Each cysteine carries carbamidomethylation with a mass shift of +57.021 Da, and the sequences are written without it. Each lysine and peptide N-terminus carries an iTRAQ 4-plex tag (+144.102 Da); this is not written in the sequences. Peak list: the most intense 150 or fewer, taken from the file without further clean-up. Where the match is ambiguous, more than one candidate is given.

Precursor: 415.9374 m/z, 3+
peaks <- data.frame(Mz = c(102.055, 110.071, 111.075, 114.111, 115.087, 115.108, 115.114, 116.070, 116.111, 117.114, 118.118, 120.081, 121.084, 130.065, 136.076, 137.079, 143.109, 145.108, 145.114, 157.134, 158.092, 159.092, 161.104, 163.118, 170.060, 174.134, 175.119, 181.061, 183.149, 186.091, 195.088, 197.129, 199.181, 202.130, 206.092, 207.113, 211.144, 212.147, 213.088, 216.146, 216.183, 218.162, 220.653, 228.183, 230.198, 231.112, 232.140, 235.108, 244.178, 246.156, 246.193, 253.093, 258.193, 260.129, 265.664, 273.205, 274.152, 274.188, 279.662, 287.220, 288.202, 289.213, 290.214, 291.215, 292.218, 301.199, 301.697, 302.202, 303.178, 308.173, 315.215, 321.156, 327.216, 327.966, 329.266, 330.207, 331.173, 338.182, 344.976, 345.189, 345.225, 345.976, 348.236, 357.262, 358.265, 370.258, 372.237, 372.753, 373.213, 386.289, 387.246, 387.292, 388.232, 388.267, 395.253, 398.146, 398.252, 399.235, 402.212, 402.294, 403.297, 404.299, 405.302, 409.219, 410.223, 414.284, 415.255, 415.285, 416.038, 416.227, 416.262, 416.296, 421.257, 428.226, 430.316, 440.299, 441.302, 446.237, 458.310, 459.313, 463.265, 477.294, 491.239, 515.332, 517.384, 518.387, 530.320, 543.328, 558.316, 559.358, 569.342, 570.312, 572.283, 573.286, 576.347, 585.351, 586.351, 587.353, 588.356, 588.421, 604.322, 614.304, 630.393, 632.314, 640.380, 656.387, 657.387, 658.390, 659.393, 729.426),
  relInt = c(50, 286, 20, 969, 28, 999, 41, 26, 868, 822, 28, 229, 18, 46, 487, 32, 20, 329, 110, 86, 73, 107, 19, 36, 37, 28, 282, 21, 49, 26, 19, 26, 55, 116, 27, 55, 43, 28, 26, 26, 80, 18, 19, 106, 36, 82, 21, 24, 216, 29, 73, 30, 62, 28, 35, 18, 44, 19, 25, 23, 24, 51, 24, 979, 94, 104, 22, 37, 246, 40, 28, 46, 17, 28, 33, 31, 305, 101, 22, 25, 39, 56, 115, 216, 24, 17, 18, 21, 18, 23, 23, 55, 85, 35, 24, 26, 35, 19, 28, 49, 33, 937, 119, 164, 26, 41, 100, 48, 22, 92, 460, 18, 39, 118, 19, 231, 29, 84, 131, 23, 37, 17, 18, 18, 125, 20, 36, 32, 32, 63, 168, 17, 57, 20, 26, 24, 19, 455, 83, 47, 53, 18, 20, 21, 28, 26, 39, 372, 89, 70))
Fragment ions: 102.055 = imm. E, 114.111 = tag reporter, 115.108 = tag reporter, 115.114 = tag reporter, 116.111 = tag reporter, 117.114 = tag reporter, 118.118 = tag reporter isotope, 145.108 = cleaved tag, 216.183 = a1, 244.178 = b1, 273.205 = y1-H2O, 274.188 = y1-NH3, 291.215 = y1, 292.218 = y1 isotope, 329.266 = a2, 357.262 = b2, 358.265 = b2 isotope, 386.289 = y2-H2O, 404.299 = y2, 405.302 = y2 isotope, 430.316 = a3, 440.299 = b3-H2O, 441.302 = b3-H2O isotope, 458.310 = b3, 459.313 = b3 isotope, 517.384 = y3, 518.387 = y3 isotope, 559.358 = a4, 569.342 = b4-H2O, 587.353 = b4, 588.356 = b4 isotope, 588.421 = y4, 630.393 = a5, 640.380 = b5-H2O, 658.390 = b5, 659.393 = b5 isotope, 729.426 = b6
Best candidate: VITEAAILK
Est. probability: 99%
Mods: only the fixed ones; Chemical formula: C52[13C]6H104N12[15N]2O15; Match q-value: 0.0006; Protein match: Protein Niban 1 (Niban1, Q3UW53); Position in protein: 555-563; Taxon: Mus musculus

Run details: The biological material was derived from Mus musculus. Sample conditions: material: sperm; itraq mix: Cmtm4 knockout and wild type. Proteolysis was carried out with trypsin. Tandem mass spectra were obtained on Q Exactive.